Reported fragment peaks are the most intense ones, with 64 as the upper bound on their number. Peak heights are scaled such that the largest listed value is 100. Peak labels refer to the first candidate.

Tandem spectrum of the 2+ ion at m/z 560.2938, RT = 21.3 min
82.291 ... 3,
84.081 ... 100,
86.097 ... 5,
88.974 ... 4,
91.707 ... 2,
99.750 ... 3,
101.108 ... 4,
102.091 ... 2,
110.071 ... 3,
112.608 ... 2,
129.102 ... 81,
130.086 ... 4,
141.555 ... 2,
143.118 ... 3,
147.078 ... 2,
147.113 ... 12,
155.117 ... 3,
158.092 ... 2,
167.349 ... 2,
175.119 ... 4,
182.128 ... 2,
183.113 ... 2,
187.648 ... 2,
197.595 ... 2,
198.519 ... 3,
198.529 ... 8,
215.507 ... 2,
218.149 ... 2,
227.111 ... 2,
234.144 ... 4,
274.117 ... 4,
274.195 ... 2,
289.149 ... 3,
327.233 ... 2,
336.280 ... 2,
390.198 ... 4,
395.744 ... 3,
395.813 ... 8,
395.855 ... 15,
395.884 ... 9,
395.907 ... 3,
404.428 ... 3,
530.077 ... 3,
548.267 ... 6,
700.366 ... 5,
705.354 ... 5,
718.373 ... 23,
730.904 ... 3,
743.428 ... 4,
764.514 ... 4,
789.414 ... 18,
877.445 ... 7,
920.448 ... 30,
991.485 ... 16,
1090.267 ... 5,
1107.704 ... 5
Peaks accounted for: y1 +K 147.113, y3 +NE 390.198, y5 +GT 548.267, y7 +GL 718.373, y8 +A 789.414, y9 +M 920.448, y10 +A 991.485, y1-H2O 129.102, y1-NH3 130.086, y7-H2O 700.366, b2-H2O 182.128, b2-NH3 183.113, a1 101.108, imm(K-NH3) 84.081, imm(L/I) 86.097
Top hit: KAMAGLGTNEK
Probability correct: 99%
PTMs: none | Calculated monoisotopic mass: 1118.5754 Da | Precursor error: -2.1 ppm | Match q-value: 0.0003 | Stretches of unproven order: G5-L6, G7-T8, N9-E10

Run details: Origin (species): Schistosoma mansoni. Recorded for this sample: material: esophageal fragment of adult worm; time: adult, 45 days after mouse infection. The proteins were cleaved with trypsin. Instrument used: Q Exactive HF.